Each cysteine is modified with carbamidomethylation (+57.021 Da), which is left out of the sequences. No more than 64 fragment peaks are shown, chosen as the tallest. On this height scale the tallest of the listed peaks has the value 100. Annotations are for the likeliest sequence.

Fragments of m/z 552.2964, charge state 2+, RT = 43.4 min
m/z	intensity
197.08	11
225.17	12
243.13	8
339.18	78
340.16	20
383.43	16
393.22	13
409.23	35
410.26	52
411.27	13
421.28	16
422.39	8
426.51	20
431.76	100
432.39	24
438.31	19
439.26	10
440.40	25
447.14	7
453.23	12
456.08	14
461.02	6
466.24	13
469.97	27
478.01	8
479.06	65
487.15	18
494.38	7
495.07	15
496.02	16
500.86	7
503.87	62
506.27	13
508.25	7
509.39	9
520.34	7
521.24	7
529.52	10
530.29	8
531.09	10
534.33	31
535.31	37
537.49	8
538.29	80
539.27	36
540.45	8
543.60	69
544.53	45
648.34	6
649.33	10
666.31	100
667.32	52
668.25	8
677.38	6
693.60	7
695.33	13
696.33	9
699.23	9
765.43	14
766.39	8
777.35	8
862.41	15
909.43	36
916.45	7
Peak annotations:
* 197.08 = a2
* 225.17 = b2
* 339.18 = b3
* 383.43 = y6(2+)
* 409.23 = y3
* 421.28 = b4-NH3
* 438.31 = b4
* 440.40 = y7(2+)
* 520.34 = y4-H2O
* 521.24 = y4-NH3
* 538.29 = y4
* 539.27 = y4 13C
* 543.60 = p-H2O(2+)
* 648.34 = y5-H2O
* 649.33 = y5-NH3
* 666.31 = y5
* 667.32 = y5 13C
* 677.38 = b6-H2O
* 695.33 = b6
* 765.43 = y6
* 766.39 = y6 13C
* 862.41 = y7-NH3
Call: (-17.03)-QLNVKERSF
Probability correct: 99%
Alternatives: nothing close
Mods: cyclisation to pyroglutamate on the N-terminus | Elemental formula: C49H78N14O15 | Precursor mass error: +1.0 ppm | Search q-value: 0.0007 | Observed mass: 1102.578 Da

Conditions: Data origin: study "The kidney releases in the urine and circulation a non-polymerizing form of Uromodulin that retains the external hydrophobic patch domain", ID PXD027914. Taxonomy: Homo sapiens. The proteins were cleaved with chymotrypsin. For these spectra the fragmentation method was CID. Fragment tolerance: 0.5 m/z.